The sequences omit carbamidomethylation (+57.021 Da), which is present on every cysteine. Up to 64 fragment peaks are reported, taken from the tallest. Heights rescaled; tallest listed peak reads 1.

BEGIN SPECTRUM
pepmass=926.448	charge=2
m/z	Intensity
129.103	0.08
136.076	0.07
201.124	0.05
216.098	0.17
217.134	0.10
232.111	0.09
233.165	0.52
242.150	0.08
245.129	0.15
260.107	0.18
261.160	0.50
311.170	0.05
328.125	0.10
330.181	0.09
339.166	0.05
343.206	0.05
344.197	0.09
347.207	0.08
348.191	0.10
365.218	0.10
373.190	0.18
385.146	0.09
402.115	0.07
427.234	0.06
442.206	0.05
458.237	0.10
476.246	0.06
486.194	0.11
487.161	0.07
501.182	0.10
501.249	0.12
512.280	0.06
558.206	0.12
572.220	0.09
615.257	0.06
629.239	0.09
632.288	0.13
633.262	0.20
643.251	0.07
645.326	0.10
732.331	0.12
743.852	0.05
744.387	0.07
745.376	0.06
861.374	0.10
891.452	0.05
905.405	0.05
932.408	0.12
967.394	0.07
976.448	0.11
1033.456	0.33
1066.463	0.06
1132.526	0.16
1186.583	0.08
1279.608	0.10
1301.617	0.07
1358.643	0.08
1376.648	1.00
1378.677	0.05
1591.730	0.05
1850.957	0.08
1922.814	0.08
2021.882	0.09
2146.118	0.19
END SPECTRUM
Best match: FLSQPFVTAEVFTGHDG
How sure: 0.99
PTMs: none
Calculated monoisotopic mass: 1850.8839 Da
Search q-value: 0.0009
Protein match: ATP synthase subunit beta (NEMVEDRAFT_v1g230667, A7SPP0)
Ions assigned: 201.124 is int LS, 216.098 is int SQ, 217.134 is int PF-CO, 233.165 is a2, 245.129 is int PF, 261.160 is b2, 328.125 is y3, 330.181 is b3-H2O, 344.197 is int PFV, 348.191 is b3, 385.146 is y4, 458.237 is b4-H2O, 476.246 is b4, 486.194 is y5, 615.257 is y6-H2O, 633.262 is y6, 645.326 is int PFVTAE, 732.331 is y7, 743.852 is y14-H2O 2+, 861.374 is y8, 932.408 is y9, 1033.456 is y10, 1132.526 is y11, 1358.643 is y13-H2O, 1376.648 is y13, 1591.730 is y15

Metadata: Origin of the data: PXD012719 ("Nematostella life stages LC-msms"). Origin (species): Nematostella vectensis. The protease used was trypsin. Mass spectrometer used: Q Exactive. The peak lists were processed by MaxQuant, which moves fragments of known charge to their 1+ m/z.